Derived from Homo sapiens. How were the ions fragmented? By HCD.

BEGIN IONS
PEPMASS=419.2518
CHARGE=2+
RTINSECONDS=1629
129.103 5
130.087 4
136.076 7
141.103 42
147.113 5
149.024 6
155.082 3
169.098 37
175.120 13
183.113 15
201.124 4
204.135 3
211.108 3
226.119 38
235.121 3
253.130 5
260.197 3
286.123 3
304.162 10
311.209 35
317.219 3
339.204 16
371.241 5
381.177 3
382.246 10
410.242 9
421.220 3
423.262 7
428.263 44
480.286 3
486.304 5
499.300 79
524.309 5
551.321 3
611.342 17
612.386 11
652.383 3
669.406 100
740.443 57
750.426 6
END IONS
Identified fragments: a2+ (141.10), int(GP) (155.08), b2+ (169.10), y1+ (175.12), b3+ (226.12), a4+ (311.21), b4+ (339.20), y3+ (371.24), a5+ (382.25), b5+ (410.24), y4+ (428.26), y5+ (499.30), y6+ (612.39), y7-NH3+ (652.38), y7+ (669.41), y8+ (740.44)
Putative peptide: PAGLAGPVR
Probability: 99%
Not ruled out: none
Modified residues: none
Elemental formula: C37H64N12O10
Monoisotopic mass: 836.4868 Da
Intensity explained: 79%
Bond coverage: 7 of 8
Neutral mass: 836.489 Da
Residues whose order the peaks leave open: P7-V8